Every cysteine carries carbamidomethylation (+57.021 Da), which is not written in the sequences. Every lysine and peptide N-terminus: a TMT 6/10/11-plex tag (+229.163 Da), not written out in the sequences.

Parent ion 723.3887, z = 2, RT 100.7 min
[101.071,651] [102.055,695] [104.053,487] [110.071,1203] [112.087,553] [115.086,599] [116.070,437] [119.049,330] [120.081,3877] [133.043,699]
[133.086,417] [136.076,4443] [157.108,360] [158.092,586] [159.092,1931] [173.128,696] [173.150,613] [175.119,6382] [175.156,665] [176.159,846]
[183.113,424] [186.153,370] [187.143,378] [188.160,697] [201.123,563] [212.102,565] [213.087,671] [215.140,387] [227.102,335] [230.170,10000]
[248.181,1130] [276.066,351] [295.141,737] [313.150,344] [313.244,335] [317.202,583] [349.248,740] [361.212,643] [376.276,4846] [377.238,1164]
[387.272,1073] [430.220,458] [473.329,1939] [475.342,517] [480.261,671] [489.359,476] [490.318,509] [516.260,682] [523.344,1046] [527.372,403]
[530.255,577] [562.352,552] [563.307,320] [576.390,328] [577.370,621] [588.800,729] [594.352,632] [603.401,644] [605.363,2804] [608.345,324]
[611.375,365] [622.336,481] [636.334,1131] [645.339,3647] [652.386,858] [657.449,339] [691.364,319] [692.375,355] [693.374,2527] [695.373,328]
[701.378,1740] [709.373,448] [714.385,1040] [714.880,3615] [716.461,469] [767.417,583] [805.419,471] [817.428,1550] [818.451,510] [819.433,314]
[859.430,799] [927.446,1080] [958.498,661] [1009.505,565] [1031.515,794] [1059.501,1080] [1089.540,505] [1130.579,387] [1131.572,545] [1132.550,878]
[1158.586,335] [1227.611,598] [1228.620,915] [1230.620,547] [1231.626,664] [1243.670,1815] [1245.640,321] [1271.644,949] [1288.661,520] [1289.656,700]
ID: unidentified

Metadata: The sample originates from Bos taurus. Recorded for this sample: material: serum; time: 12-24 h after calving; mixed groups: retained placenta and physiologic puerperium samples plus pooled internal standard. Peptides were produced with trypsin as the protease. Analysis was carried out on Q Exactive.